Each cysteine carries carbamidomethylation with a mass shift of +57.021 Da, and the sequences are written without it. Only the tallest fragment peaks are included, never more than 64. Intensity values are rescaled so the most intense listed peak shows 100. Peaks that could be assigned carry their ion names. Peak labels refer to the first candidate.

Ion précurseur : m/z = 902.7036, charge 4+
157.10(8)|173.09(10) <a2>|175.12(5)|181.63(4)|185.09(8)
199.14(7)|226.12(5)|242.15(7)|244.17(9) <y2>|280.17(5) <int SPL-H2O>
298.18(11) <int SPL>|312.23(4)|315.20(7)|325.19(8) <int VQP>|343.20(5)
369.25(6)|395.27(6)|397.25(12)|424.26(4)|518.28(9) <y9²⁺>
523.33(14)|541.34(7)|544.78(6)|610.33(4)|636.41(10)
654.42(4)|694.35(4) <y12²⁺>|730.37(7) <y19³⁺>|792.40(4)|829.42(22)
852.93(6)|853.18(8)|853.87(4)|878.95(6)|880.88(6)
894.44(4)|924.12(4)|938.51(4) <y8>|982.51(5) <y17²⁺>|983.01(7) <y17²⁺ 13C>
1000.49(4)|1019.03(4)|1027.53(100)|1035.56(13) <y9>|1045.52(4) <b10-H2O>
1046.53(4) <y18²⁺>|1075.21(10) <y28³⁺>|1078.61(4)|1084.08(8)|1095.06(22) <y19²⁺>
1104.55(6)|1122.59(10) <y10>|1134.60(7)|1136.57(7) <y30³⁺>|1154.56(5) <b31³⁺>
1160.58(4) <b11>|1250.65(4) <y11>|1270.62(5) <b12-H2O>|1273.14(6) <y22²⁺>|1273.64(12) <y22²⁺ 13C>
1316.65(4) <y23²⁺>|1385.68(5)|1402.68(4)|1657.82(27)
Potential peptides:
* EAPSPLMIHSPQMPQFQSLTHQSPPQQNVQPK - 90%
Calculated monoisotopic mass: 3606.7712 Da | Matched intensity: 34% | Cleavages seen: 15 of 31 | Measured neutral mass: 3606.785 Da | Order not shown by the fragments: E1-A2, P3-S4, P5-H9, Q12-M13, F16-T20, P25-Q30

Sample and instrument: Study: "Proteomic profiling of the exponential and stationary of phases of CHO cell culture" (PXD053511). The sample derives from Cricetulus griseus. Conditions of this sample: strain: CHO-K1GS (non-antibody producing); material: cell pellet; medium: CD FortiCHO with 4 mM L-glutamine; treatment: cycloheximide before harvest; dose: 100 µg/ml for 5 min; time: 96 h (exponential phase). Proteins were cut into peptides with trypsin. Precursors were fragmented using HCD; instrument: Orbitrap Eclipse.